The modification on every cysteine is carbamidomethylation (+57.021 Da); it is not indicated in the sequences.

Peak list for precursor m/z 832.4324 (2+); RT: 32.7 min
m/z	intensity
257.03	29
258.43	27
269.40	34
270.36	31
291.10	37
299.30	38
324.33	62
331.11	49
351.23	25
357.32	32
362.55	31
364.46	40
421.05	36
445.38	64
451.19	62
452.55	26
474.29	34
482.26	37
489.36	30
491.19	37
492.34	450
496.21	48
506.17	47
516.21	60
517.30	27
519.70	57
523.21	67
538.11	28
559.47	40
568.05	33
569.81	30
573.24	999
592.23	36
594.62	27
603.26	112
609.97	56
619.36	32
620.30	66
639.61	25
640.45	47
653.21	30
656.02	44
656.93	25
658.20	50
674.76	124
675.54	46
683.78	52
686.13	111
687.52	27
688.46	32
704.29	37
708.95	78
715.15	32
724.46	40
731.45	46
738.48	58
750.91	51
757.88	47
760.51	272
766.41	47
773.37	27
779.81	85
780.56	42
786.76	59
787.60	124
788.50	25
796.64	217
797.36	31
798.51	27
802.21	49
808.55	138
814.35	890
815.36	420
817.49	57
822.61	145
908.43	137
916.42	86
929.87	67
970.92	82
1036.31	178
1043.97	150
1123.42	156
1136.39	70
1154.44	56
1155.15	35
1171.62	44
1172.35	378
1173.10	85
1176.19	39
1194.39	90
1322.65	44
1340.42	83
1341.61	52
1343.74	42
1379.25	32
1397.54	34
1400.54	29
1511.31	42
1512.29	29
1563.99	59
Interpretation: ALLATASQCQQPAGNK[+6.0201] (prob. 0.99)
PTMs: a heavy SILAC label on K16
Theoretical neutral mass: 1662.8455 Da
Mass error: +2.9 ppm
Explained intensity: 27%
Cleavages seen: 10 of 15
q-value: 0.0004
Protein's organism: Mus musculus
Stretches of unproven order: L2-T5, P12-A13, N15-K16
Labelled peaks: 492.34 y5, 620.30 y6, 908.43 y8, 1036.31 y9, 1123.42 y10, 1194.39 y11, 796.64 y15++, 916.42 b9, 1172.35 b11, 1340.42 b13, 1397.54 b14, 603.26 y6-NH3, 674.76 y13-H2O++, 351.23 b4-H2O, 523.21 b6-H2O, 1154.44 b11-H2O, 1322.65 b13-H2O, 1341.61 b13 iso1

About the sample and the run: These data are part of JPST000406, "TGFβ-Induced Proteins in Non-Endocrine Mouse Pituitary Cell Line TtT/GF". Derived from Mus musculus. Conditions of this sample: strain: TtT/GF; material: cultured cells; silac mix: vehicle (light) and SB431542 TGFβ receptor I inhibitor (heavy); fraction: fraction 21. Protein cleavage by trypsin. The spectra were recorded on LTQ Orbitrap. The fragment scans are low resolution (about ±0.5 m/z).